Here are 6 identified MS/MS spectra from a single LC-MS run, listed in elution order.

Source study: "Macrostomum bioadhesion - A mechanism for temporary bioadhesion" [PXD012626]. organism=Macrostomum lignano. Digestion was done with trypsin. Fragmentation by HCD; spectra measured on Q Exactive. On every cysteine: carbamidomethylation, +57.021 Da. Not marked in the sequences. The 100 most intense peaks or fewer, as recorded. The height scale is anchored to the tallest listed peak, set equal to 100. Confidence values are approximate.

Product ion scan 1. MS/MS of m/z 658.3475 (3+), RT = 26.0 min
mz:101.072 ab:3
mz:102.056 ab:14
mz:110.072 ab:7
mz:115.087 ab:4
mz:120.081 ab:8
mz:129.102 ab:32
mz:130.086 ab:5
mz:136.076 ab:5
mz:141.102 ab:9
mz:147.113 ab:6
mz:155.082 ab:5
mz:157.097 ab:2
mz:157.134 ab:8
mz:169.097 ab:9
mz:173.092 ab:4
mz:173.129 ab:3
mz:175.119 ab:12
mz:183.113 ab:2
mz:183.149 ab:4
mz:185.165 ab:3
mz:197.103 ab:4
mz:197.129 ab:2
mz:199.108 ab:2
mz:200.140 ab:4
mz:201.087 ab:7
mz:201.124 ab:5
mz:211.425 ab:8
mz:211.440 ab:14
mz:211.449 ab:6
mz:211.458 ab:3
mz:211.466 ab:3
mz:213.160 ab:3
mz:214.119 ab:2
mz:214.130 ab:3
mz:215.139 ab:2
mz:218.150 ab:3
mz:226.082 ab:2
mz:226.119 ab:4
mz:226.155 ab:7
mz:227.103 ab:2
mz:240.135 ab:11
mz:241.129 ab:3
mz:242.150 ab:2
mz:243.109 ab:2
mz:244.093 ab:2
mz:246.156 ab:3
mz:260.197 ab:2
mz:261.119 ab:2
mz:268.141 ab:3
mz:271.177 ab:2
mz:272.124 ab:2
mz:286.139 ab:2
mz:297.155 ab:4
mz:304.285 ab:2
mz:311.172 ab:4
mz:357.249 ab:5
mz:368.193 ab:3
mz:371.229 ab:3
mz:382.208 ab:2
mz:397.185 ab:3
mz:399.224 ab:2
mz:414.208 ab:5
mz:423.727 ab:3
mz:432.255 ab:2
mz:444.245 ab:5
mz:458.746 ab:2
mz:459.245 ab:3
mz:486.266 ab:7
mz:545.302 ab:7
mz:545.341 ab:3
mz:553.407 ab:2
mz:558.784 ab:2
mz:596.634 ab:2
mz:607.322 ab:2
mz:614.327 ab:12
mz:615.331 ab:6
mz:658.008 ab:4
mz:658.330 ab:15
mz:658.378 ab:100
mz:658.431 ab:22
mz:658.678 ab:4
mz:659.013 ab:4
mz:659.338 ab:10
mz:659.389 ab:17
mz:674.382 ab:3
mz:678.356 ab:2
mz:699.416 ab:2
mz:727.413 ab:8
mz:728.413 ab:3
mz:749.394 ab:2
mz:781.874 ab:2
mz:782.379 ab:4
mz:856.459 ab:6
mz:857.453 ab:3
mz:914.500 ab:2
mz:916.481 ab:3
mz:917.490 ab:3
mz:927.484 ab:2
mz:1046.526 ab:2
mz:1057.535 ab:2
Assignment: TRVEQLEAENQELREK with an M+1 precursor
Confidence: 90%
Other candidates: nothing close
Modified residues: none | Share of listed intensity explained: 23% | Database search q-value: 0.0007 | Observed mass: 1972.021 Da (M+1 peak)
Identified fragments: Q immonium at 101.072, E immonium at 102.056, y1-H2O at 129.102, y1-NH3 at 130.086, y1 at 147.113, b2-NH3 at 241.129, y3 at 432.255, y7++ at 458.746, y7++ isotope at 459.245, b4 at 486.266, y4 at 545.341, y9++ at 558.784, b5 at 614.327, b5 isotope at 615.331, p+++ at 658.008, y5 at 674.382, a6 at 699.416, b6 at 727.413, b6 isotope at 728.413, b7 at 856.459, y7 at 916.481, y7 isotope at 917.490, b8 at 927.484

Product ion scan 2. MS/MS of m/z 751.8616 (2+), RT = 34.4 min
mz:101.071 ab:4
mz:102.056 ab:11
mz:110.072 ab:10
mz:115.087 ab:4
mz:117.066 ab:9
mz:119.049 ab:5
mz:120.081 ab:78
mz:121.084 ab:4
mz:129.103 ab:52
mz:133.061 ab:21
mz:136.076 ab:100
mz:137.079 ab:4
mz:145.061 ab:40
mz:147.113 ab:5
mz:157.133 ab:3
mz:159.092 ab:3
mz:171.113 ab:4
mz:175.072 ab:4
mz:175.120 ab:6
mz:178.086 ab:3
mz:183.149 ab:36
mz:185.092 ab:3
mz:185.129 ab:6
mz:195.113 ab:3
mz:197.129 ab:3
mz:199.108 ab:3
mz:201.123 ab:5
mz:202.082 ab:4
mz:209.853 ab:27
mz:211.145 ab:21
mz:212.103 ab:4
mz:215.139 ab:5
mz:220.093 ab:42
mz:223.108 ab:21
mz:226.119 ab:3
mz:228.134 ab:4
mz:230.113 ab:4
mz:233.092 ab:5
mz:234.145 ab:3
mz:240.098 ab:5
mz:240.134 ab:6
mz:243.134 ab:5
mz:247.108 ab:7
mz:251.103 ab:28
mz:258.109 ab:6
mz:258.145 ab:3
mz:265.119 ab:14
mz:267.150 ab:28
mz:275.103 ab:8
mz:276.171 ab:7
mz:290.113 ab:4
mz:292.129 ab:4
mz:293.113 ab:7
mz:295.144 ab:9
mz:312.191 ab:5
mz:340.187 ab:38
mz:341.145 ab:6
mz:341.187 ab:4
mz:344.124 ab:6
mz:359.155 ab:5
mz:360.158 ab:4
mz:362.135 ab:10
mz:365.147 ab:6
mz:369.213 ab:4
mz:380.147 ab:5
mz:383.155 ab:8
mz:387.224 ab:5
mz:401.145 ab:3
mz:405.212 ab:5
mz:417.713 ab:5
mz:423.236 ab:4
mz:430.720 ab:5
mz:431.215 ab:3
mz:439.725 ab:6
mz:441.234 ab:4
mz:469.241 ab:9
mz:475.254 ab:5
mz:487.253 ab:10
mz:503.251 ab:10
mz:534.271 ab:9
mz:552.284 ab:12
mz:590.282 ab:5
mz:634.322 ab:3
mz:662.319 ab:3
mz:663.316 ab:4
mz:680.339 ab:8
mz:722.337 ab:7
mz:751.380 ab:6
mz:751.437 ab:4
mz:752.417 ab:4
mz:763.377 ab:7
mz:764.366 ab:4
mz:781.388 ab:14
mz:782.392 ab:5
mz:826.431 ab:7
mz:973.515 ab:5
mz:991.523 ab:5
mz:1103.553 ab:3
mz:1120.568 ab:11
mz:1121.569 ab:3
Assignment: FFKEQTPIEYSGG
Confidence: 99%
Other candidates: nothing close
Modified residues: none | Share of listed intensity explained: 77% | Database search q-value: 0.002 | Observed mass: 1501.709 Da
Identified fragments: Q immonium at 101.071, E immonium at 102.056, internal SG-CO at 117.066, F immonium at 120.081, F immonium isotope at 121.084, y2 at 133.061, Y immonium at 136.076, Y immonium isotope at 137.079, internal SG at 145.061, internal TP-CO at 171.113, internal PI-CO at 183.149, internal TP at 199.108, y3-H2O at 202.082, internal PI at 211.145, internal QT-H2O at 212.103, internal IE-CO at 215.139, y3 at 220.093, internal YS-CO at 223.108, internal QT at 230.113, internal YS-H2O at 233.092, internal EQ-H2O at 240.098, internal KE-H2O at 240.134, internal IE at 243.134, internal YS at 251.103, internal EQ at 258.109, internal KE at 258.145, internal EY-CO at 265.119, a2 at 267.150, internal EY-H2O at 275.103, internal FK at 276.171, internal EY at 293.113, b2 at 295.144, internal TPI at 312.191, internal PIE at 340.187, internal EQT-H2O at 341.145, internal PIE isotope at 341.187, internal EQT at 359.155, internal EYS-H2O at 362.135, y4-H2O at 365.147, internal EYS at 380.147, y4 at 383.155, internal FKE at 405.212, b3 at 423.236, b7-H2O++ at 430.720, b7-NH3++ at 431.215, b7++ at 439.725, internal TPIE at 441.234, internal KEQT at 487.253, internal PIEY at 503.251, b4-H2O at 534.271, b4 at 552.284, internal PIEYS at 590.282, b5-NH3 at 663.316, b5 at 680.339, y7 at 722.337, b6-H2O at 763.377, b6-NH3 at 764.366, b6 at 781.388, b6 isotope at 782.392, b8-H2O at 973.515, b8 at 991.523, b9-NH3 at 1103.553, b9 at 1120.568, b9 isotope at 1121.569

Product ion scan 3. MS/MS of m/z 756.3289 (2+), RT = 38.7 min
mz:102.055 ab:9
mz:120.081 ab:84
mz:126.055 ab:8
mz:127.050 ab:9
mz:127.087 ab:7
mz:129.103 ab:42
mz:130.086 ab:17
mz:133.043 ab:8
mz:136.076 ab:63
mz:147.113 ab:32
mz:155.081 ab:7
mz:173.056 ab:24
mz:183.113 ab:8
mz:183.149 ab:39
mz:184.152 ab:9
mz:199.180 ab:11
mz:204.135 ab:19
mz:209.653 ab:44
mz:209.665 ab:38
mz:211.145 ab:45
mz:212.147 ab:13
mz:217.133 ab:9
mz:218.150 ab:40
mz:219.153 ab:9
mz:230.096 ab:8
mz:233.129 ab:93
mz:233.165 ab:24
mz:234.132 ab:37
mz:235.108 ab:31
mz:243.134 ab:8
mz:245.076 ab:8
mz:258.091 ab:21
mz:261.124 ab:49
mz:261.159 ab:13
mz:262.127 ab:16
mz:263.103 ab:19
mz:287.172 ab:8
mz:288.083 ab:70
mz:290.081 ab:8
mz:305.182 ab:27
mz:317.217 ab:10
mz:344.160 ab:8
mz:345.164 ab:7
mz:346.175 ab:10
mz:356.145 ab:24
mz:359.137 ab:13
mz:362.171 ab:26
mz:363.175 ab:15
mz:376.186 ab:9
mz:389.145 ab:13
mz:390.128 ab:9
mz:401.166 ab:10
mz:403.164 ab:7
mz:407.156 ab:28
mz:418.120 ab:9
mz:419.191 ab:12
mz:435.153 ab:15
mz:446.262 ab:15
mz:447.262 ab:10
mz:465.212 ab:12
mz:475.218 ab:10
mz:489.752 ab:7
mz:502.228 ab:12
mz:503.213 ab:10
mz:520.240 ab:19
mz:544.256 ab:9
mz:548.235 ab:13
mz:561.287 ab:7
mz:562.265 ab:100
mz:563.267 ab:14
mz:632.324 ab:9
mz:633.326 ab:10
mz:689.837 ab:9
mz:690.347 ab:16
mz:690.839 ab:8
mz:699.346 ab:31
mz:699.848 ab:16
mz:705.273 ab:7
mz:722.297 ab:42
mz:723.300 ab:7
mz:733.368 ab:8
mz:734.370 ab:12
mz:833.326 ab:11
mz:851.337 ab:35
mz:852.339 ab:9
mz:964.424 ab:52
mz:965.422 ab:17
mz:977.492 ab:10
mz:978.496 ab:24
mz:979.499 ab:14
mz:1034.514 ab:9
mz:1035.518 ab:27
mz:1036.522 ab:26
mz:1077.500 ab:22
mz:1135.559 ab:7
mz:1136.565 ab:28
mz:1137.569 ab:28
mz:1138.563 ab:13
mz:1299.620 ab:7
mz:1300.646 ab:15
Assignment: GDDFLLECPCTGK
Confidence: 99%
Other candidates: nothing close
Modified residues: only the fixed ones | Share of listed intensity explained: 39% | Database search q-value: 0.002 | Observed mass: 1510.643 Da
Identified fragments: E immonium at 102.055, F immonium at 120.081, y1-H2O at 129.103, y1-NH3 at 130.086, C(cam) immonium at 133.043, y1 at 147.113, b2 at 173.056, y2 at 204.135, y3-H2O at 287.172, b3 at 288.083, y3 at 305.182, internal PCT at 359.137, internal DFL at 376.186, internal LEC at 403.164, a4 at 407.156, internal CPC at 418.120, b4 at 435.153, y4 at 465.212, a5 at 520.240, y5-H2O at 544.256, b5 at 548.235, y5 at 562.265, y5 isotope at 563.267, y6-NH3 at 705.273, y6 at 722.297, y6 isotope at 723.300, y7-H2O at 833.326, y7 at 851.337, y7 isotope at 852.339, y8 at 964.424, y8 isotope at 965.422, y9 at 1077.500

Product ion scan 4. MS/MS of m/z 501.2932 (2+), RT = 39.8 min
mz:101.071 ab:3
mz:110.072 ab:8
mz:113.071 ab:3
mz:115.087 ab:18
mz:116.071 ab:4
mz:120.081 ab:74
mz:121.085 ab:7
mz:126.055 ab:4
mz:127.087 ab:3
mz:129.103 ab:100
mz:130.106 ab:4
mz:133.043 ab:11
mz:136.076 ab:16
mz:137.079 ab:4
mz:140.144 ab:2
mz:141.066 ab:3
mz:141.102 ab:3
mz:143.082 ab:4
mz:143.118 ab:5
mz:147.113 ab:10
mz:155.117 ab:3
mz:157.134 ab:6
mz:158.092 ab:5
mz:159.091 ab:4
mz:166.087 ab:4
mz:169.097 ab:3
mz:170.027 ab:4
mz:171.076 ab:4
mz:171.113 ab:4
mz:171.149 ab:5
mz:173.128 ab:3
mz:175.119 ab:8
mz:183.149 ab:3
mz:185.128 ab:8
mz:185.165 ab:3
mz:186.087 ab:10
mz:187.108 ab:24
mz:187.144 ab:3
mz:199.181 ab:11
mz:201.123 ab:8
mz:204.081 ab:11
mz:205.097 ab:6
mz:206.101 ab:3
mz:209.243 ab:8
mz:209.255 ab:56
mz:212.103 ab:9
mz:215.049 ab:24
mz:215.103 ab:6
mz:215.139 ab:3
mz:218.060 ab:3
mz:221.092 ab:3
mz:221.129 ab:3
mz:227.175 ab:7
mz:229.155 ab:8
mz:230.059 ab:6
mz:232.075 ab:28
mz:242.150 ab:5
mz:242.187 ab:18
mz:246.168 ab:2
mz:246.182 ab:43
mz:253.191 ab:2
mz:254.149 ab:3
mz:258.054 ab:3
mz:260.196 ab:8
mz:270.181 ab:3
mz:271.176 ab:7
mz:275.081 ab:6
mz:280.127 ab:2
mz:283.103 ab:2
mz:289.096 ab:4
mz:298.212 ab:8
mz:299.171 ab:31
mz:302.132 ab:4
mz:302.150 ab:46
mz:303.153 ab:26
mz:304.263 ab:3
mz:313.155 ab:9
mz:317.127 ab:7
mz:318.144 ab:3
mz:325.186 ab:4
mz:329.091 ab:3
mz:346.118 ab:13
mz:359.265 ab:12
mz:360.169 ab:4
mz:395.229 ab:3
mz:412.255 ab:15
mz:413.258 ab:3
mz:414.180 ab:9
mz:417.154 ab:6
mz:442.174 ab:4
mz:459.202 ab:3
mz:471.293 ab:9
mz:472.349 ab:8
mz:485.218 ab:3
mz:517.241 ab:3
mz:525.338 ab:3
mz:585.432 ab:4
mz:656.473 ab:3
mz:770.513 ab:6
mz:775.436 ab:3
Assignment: ACNALLLKV
Confidence: 99%
Other candidates: nothing close
Modified residues: only the fixed ones | Share of listed intensity explained: 16% | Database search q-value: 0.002 | Observed mass: 1000.572 Da
Identified fragments: C(cam) immonium at 133.043, a2 at 204.081, y2-NH3 at 229.155, b2 at 232.075, y2 at 246.182, b3-NH3 at 329.091, b3 at 346.118, y3 at 359.265, b4 at 417.154, y4 at 472.349, y5 at 585.432, y6 at 656.473, y7 at 770.513

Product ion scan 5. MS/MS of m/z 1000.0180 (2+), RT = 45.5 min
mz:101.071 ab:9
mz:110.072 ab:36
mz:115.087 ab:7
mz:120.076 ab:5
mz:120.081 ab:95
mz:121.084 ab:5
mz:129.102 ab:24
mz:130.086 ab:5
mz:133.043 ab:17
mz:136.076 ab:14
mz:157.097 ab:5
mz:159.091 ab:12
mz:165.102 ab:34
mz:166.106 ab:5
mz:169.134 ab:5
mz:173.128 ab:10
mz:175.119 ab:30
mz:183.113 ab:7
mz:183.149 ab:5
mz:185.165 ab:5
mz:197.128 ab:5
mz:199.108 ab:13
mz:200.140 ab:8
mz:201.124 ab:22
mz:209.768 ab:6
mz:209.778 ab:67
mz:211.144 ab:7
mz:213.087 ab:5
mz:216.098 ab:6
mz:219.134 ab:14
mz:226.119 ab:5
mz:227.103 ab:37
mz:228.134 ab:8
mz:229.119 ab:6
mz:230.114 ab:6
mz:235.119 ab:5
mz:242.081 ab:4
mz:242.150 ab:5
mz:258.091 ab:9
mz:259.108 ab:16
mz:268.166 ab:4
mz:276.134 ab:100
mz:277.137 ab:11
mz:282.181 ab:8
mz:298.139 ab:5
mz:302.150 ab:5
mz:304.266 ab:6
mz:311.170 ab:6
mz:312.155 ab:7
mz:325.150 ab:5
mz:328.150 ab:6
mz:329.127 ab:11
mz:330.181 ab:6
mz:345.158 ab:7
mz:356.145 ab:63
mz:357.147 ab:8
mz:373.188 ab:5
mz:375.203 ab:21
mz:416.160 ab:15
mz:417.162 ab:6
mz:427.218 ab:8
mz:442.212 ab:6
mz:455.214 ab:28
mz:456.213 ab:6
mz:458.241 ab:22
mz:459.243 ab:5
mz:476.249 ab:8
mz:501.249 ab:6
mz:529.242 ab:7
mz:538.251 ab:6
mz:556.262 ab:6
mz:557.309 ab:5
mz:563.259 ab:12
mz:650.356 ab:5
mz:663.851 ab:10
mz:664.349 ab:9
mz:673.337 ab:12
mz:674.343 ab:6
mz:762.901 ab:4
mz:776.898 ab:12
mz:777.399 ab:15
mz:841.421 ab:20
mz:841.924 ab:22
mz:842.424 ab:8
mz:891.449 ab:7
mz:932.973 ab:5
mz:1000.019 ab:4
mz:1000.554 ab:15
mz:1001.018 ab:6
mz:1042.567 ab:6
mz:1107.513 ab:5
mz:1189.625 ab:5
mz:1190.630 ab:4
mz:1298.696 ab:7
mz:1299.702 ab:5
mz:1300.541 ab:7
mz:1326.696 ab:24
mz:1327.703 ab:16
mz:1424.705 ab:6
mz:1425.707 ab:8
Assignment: FQVTVPVRDFHPEEVTV
Confidence: 99%
Other candidates: nothing close
Modified residues: none | Share of listed intensity explained: 54% | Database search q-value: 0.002 | Observed mass: 1998.021 Da
Identified fragments: Q immonium at 101.071, H immonium at 110.072, F immonium at 120.081, F immonium isotope at 121.084, y2-H2O at 201.124, y2 at 219.134, b2-NH3 at 259.108, b2 at 276.134, b2 isotope at 277.137, internal PEE at 356.145, internal PEE isotope at 357.147, b3 at 375.203, internal PEEV at 455.214, internal PEEV isotope at 456.213, b4-H2O at 458.241, b4-H2O isotope at 459.243, b4 at 476.249, internal RDFH at 556.262, b5-H2O at 557.309, b11++ at 663.851, b11++ isotope at 664.349, y6 at 673.337, y6 isotope at 674.343, b13++ at 776.898, b13++ isotope at 777.399, b14++ at 841.421, b14++ isotope at 841.924, b14++ 2nd isotope at 842.424, b16-NH3++ at 932.973, p++ at 1000.019, b9 at 1042.567, b10 at 1189.625, b10 isotope at 1190.630, a11 at 1298.696, a11 isotope at 1299.702, b11 at 1326.696, b11 isotope at 1327.703, y12 at 1424.705, y12 isotope at 1425.707

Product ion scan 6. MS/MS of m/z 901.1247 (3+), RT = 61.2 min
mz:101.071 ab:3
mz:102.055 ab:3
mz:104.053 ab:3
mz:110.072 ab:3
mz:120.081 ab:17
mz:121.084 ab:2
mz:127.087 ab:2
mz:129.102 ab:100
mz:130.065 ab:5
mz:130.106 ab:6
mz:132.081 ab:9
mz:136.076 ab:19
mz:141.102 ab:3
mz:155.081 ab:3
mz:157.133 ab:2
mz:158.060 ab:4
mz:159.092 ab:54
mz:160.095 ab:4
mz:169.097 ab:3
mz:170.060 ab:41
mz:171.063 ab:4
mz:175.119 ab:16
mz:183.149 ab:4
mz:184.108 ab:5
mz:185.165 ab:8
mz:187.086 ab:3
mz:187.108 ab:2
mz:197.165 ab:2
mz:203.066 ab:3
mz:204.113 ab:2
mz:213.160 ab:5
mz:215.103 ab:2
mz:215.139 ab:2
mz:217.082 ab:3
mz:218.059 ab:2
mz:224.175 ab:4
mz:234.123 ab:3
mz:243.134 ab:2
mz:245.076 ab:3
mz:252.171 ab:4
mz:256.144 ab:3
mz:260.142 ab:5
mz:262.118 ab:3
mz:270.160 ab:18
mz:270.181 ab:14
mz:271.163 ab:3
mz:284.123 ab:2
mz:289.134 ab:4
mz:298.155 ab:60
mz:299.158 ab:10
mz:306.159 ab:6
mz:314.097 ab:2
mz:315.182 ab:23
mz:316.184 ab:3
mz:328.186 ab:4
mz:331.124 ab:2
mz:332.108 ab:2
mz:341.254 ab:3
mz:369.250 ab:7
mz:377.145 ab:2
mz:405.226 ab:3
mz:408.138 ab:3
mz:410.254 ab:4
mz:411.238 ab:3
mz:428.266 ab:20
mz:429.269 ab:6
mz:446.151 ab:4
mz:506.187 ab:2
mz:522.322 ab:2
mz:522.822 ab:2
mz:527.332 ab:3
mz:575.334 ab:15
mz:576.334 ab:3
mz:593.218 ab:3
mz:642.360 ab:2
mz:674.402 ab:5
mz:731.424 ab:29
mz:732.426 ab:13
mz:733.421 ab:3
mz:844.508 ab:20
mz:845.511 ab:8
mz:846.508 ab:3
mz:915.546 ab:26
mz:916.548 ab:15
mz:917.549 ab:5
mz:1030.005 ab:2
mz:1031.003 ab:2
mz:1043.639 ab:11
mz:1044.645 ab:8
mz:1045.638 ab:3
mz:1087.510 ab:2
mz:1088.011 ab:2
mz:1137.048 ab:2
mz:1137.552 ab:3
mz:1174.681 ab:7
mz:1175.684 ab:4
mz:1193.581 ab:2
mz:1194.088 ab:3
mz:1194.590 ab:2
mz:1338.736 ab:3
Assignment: WKLVDSENFDEYMKALGVGLVMR with an M+1 precursor
Confidence: 99%
Other candidates: nothing close
Modified residues: none | Share of listed intensity explained: 68% | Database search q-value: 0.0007 | Observed mass: 2700.352 Da (M+1 peak)
Identified fragments: E immonium at 102.055, M immonium at 104.053, F immonium at 120.081, F immonium isotope at 121.084, Y immonium at 136.076, W immonium at 159.092, W immonium isotope at 160.095, y1 at 175.119, internal LV-CO at 185.165, internal VD-CO at 187.108, internal DS at 203.066, internal LV at 213.160, internal VD at 215.103, internal SE at 217.082, internal NF-CO at 234.123, internal DE at 245.076, internal MK at 260.142, internal NF at 262.118, internal LGV at 270.181, y2-NH3 at 289.134, b2-NH3 at 298.155, b2-NH3 isotope at 299.158, y2 at 306.159, internal DSE-H2O at 314.097, b2 at 315.182, b2 isotope at 316.184, internal LVD at 328.186, internal SEN at 331.124, internal DSE at 332.108, internal KLV at 341.254, internal VGLV at 369.250, internal NFD at 377.145, y3 at 405.226, internal DEY at 408.138, b3-H2O at 410.254, b3-NH3 at 411.238, b3 at 428.266, b3 isotope at 429.269, internal DSEN at 446.151, internal ENFD at 506.187, y10++ at 522.322, y10++ isotope at 522.822, b4 at 527.332, y5 at 575.334, y5 isotope at 576.334, b5 at 642.360, y6 at 674.402, y7 at 731.424, y7 isotope at 732.426, y8 at 844.508, y8 isotope at 845.511, y8 2nd isotope at 846.508, y9 at 915.546, y9 isotope at 916.548, y9 2nd isotope at 917.549, y18++ at 1030.005, y10 at 1043.639, y10 isotope at 1044.645, y19++ at 1087.510, y19++ isotope at 1088.011, y20++ at 1137.048, y20++ isotope at 1137.552, y11 at 1174.681, y11 isotope at 1175.684, y21++ at 1193.581, y21++ isotope at 1194.088, y21++ 2nd isotope at 1194.590